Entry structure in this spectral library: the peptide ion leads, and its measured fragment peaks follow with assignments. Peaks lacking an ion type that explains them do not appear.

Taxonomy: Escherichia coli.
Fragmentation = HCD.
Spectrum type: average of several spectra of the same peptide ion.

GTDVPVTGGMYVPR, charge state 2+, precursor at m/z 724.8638
```text
136.076 / 23 = immonium Y
141.066 / 19 = b2-H2O
159.077 / 16 = b2
175.119 / 32 = y1
198.088 / 12 = int(TGG-H2O)
216.098 / 29 = int(TGG)
256.093 / 61 = b3-H2O
272.172 / 19 = y2
274.103 / 49 = b3
296.197 / 18 = int(VPV)
312.159 / 10 = int(DVP)
397.245 / 19 = int(VPVT)
412.219 / 15 = int(PVTGG)
538.783 / 8 = y10^2+
543.262 / 10 = int(PVTGGM)
779.386 / 17 = y7
880.437 / 36 = y8
979.494 / 12 = y9
1076.558 / 100 = y10
```
Probability correct: 0.99

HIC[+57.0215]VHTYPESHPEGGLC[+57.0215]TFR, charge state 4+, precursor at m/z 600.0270
```text
175.119 / 62 = y1
223.155 / 78 = a2
251.150 / 91 = b2
284.124 / 14 = int(PEG)
314.135 / 19 = int(PES)
322.188 / 26 = y2
324.158 / 27 = b5^2+
365.677 / 32 = b6-H2O^2+
374.683 / 26 = b6^2+
510.250 / 23 = b4
518.745 / 40 = y9^2+
583.264 / 22 = y4
647.309 / 14 = b5
743.841 / 24 = y13^2+
753.382 / 15 = y6
810.391 / 76 = y7
893.414 / 14 = b7-H2O
911.430 / 16 = b7
939.435 / 39 = y8
1036.488 / 100 = y9
```
Probability correct: 0.99